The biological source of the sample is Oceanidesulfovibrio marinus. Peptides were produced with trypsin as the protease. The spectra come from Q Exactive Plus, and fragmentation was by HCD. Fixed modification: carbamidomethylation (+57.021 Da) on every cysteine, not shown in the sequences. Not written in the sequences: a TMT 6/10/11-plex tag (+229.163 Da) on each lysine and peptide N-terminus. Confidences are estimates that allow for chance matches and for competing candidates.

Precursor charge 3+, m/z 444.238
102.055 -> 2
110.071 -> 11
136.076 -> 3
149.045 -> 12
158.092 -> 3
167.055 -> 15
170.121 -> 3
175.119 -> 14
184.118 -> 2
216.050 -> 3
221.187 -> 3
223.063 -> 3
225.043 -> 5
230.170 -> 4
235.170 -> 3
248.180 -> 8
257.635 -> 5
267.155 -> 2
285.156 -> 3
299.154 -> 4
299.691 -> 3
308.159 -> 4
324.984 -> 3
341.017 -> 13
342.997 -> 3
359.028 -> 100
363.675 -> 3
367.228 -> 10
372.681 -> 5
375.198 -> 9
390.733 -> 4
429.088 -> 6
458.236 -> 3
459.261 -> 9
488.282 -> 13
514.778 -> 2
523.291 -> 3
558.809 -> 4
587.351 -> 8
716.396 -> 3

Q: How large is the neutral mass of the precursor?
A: Using (m/z − 1.00728) × 3, the mass is 1329.692 Da.

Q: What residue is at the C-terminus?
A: Residue: arginine (R).

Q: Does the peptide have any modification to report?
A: Yes, the peptide is modified: oxidation on M2.

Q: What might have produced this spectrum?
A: HM[Oxidation]TEVLAER
How sure: 99%

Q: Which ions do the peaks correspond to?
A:
* 175.119 = y1
* 488.282 = y4
* 110.071 = immonium H
* 367.228 = b1
* 375.198 = y3
* 587.351 = y5
* 372.681 = b4++
* 257.635 = b2++
* 230.170 = whole tag
* 308.159 = b3++
* 299.154 = b3-H2O++
* 158.092 = y1-NH3
* 716.396 = y6
* 363.675 = b4-H2O++
* 102.055 = immonium E
* 184.118 = b1++

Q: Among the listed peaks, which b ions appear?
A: b1, b2, b3 and b4.

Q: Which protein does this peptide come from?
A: 4Fe-4S dicluster domain-containing protein (E8L03_10985, A0ABX6NFS2), residues 711 to 719 (shared; other genes: 1).

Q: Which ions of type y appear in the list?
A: y1, y3, y4, y5 and y6.